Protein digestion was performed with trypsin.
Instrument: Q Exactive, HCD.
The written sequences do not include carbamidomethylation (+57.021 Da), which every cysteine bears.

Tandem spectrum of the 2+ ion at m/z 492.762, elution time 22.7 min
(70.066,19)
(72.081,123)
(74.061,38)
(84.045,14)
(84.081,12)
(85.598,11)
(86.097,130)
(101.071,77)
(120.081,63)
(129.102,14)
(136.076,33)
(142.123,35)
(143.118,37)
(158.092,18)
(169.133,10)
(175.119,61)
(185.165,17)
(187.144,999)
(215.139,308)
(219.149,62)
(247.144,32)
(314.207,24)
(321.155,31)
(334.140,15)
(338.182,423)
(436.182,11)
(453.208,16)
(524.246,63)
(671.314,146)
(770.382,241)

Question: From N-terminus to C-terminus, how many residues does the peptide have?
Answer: Length: 8 residues.

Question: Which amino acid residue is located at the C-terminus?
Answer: Arginine, written R.

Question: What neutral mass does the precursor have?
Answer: Taking the proton mass 1.00728 off the m/z and then multiplying by 2 gives 983.509 Da.

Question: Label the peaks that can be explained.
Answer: 72.081 immonium V | 74.061 a1 | 86.097 immonium L/I | 120.081 immonium F | 136.076 immonium Y | 158.092 y1-NH3 | 175.119 y1 | 187.144 a2 | 215.139 b2 | 219.149 internal VF-CO | 247.144 internal VF | 314.207 b3 | 321.155 y2-NH3 | 334.140 internal FAD | 338.182 y2 | 436.182 y3-NH3 | 453.208 y3 | 524.246 y4 | 671.314 y5 | 770.382 y6

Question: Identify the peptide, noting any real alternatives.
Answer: TIVFADYR
Chance of being right: 99%

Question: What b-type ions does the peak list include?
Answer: b2 and b3.

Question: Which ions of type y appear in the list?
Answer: y1, y2, y3, y4, y5 and y6.

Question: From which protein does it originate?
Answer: Large ribosomal subunit protein uL10 (rplJ, A3DIZ2, Acetivibrio thermocellus), residues 26 to 33.